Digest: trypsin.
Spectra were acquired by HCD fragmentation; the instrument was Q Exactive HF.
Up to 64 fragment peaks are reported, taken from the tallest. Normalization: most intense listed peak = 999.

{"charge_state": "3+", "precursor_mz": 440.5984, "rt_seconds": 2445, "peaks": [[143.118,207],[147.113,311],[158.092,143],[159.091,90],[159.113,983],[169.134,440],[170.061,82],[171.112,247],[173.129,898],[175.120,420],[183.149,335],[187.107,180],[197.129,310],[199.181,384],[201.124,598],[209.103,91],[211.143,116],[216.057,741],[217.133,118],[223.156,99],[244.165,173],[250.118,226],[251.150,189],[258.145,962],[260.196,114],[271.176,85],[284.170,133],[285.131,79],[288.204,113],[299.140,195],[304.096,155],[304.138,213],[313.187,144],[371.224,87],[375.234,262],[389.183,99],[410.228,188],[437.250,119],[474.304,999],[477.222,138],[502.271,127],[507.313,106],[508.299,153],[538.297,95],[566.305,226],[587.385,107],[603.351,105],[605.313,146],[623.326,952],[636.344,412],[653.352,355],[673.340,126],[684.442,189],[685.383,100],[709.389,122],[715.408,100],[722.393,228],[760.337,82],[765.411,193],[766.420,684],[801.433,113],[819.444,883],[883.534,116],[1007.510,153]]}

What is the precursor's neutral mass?
It is 1318.773 Da, since (m/z − 1.00728) × 3 gives that value.

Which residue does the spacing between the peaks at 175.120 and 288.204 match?
The distance between the peaks is 113.084, which fits the residue mass of leucine or isoleucine (L/I), 113.084.

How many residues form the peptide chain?
12 residues long.

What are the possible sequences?
SVLHAQPIVSIR (prob. 99%)

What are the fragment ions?
158.092: y_1-NH3
159.113: a_2
175.120: y_1
187.107: b_2
271.176: y_2-NH3
288.204: y_2
375.234: y_3
437.250: b_4
474.304: y_4
587.385: y_5
636.344: b_6
684.442: y_6
883.534: y_8
Apparently also in the isolation window: ISLGMPVGPNAHK, charge 3, m/z 440.91; its peaks: y_1 147.113, b_2 201.124, y_2 284.170, b_5 502.271, y_5 566.305, y_6 623.326, y_7 722.393, y_8 819.444, y_10 1007.510